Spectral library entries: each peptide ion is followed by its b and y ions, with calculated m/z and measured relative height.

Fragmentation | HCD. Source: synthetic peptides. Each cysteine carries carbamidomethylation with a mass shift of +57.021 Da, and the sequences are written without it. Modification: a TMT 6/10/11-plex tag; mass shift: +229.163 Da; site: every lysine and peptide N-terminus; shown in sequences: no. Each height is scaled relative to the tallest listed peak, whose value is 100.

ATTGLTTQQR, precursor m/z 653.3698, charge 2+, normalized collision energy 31
175.119 -> I=100 y(1)
301.207 -> I=49 b(1)
402.255 -> I=24 b(2)
503.303 -> I=11 b(3)
532.284 -> I=22 y(4)
560.324 -> I=30 b(4)
633.331 -> I=16 y(5)
673.408 -> I=51 b(5)
746.416 -> I=14 y(6)
774.456 -> I=73 b(6)
803.437 -> I=27 y(7)
875.504 -> I=38 b(7)
904.485 -> I=41 y(8)
1003.562 -> I=32 b(8)
1005.532 -> I=84 y(9)

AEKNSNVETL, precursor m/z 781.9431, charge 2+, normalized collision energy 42
132.102 -> I=6 y(1)
233.150 -> I=8 y(2)
301.207 -> I=13 b(1)
430.250 -> I=14 b(2)
494.795 -> I=20 b(5)^2
551.816 -> I=100 b(6)^2
601.351 -> I=23 b(7)^2
665.872 -> I=26 b(8)^2
716.396 -> I=3 b(9)^2
787.508 -> I=2 b(3)
1102.626 -> I=7 b(6)

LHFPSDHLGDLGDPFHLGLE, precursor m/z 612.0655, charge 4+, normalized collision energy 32
148.060 -> I=91 y(1)
261.145 -> I=18 y(2)
318.166 -> I=6 y(3)
406.719 -> I=68 y(7)^2
411.891 -> I=7 b(9)^3
431.250 -> I=6 y(4)
450.233 -> I=80 b(10)^3
463.750 -> I=15 b(6)^2
506.935 -> I=13 b(12)^3
532.280 -> I=35 b(7)^2
545.277 -> I=50 b(13)^3
568.309 -> I=26 y(5)
588.822 -> I=18 b(8)^2
617.333 -> I=12 b(9)^2
672.337 -> I=24 b(16)^3
674.846 -> I=84 b(10)^2
715.377 -> I=17 y(6)
729.039 -> I=48 b(18)^3
731.388 -> I=20 b(11)^2
759.899 -> I=17 b(12)^2
760.381 -> I=14 y(14)^2
812.430 -> I=100 y(7)
817.412 -> I=81 b(13)^2
817.894 -> I=80 y(15)^2
865.939 -> I=19 b(14)^2
927.457 -> I=10 y(8)
939.473 -> I=40 b(15)^2
984.479 -> I=20 y(9)

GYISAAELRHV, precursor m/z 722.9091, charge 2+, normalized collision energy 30
255.145 -> I=26 y(2)
287.192 -> I=11 b(1)
411.246 -> I=3 y(3)
450.255 -> I=20 b(2)
524.330 -> I=62 y(4)
563.339 -> I=22 b(3)
595.840 -> I=100 b(9)^2
650.371 -> I=22 b(4)
664.370 -> I=68 b(10)^2
721.408 -> I=12 b(5)
724.410 -> I=4 y(6)
792.445 -> I=13 b(6)
795.447 -> I=7 y(7)
882.479 -> I=19 y(8)
921.488 -> I=52 b(7)
995.563 -> I=10 y(9)
1034.572 -> I=9 b(8)
1158.627 -> I=6 y(10)
1190.673 -> I=8 b(9)

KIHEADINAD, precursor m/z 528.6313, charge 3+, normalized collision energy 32
134.045 -> I=8 y(1)
205.082 -> I=12 y(2)
319.125 -> I=1 y(3)
350.760 -> I=1 b(2)^2
419.289 -> I=8 b(3)^2
483.810 -> I=10 b(4)^2
519.329 -> I=9 b(5)^2
576.843 -> I=100 b(6)^2
633.385 -> I=27 b(7)^2
690.406 -> I=40 b(8)^2
725.925 -> I=2 b(9)^2

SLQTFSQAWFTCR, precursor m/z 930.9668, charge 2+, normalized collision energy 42
175.119 -> I=44 y(1)
317.202 -> I=100 b(1)
335.150 -> I=17 y(2)
430.286 -> I=48 b(2)
436.197 -> I=13 y(3)
558.345 -> I=62 b(3)
583.266 -> I=15 y(4)
659.393 -> I=45 b(4)
769.345 -> I=12 y(5)
806.461 -> I=22 b(5)
840.382 -> I=12 y(6)
893.493 -> I=20 b(6)
968.441 -> I=6 y(7)
1021.552 -> I=21 b(7)
1055.473 -> I=11 y(8)
1092.589 -> I=17 b(8)
1202.541 -> I=10 y(9)
1278.668 -> I=1 b(9)
1303.589 -> I=8 y(10)
1431.647 -> I=5 y(11)
1544.731 -> I=3 y(12)
1686.815 -> I=2 b(12)

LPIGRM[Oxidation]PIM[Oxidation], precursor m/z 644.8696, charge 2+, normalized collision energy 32
166.053 -> I=5 y(1)
279.137 -> I=1 y(2)
343.254 -> I=100 b(1)
376.190 -> I=9 y(3)
383.760 -> I=10 b(5)^2
440.307 -> I=3 b(2)
457.278 -> I=6 b(6)^2
473.746 -> I=1 y(8)^2
553.391 -> I=8 b(3)
562.347 -> I=6 b(8)^2
610.413 -> I=4 b(4)
736.348 -> I=3 y(6)
766.514 -> I=3 b(5)
946.485 -> I=42 y(8)

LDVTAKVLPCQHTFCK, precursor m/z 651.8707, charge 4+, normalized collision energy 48
343.254 -> I=19 b(1)
376.276 -> I=41 y(1)
458.281 -> I=62 b(2)
536.306 -> I=36 y(2)
543.850 -> I=100 b(6)^2
557.350 -> I=20 b(3)
593.384 -> I=64 b(7)^2
641.369 -> I=1 b(13)^3
649.926 -> I=31 b(8)^2
658.397 -> I=17 b(4)
683.375 -> I=25 y(3)
729.434 -> I=10 b(5)
778.468 -> I=2 b(10)^2
784.422 -> I=18 y(4)
921.481 -> I=2 y(5)
1086.692 -> I=2 b(6)

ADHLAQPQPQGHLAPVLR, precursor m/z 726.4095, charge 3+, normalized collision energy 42
175.119 -> I=21 y(1)
277.150 -> I=45 b(3)^2
288.203 -> I=3 y(2)
301.207 -> I=6 b(1)
333.692 -> I=31 b(4)^2
369.211 -> I=23 b(5)^2
403.256 -> I=3 y(7)^2
416.234 -> I=67 b(2)
431.767 -> I=3 y(8)^2
433.240 -> I=17 b(6)^2
481.766 -> I=2 b(7)^2
484.324 -> I=18 y(4)
544.322 -> I=4 y(10)^2
545.796 -> I=2 b(8)^2
553.293 -> I=100 b(3)
555.361 -> I=19 y(5)
658.351 -> I=1 b(10)^2
666.377 -> I=31 b(4)
668.445 -> I=14 y(6)
737.414 -> I=29 b(5)
805.504 -> I=6 y(7)
862.526 -> I=16 y(8)
865.473 -> I=15 b(6)
990.584 -> I=4 y(9)
1087.637 -> I=31 y(10)
1090.584 -> I=2 b(8)
1312.748 -> I=6 y(12)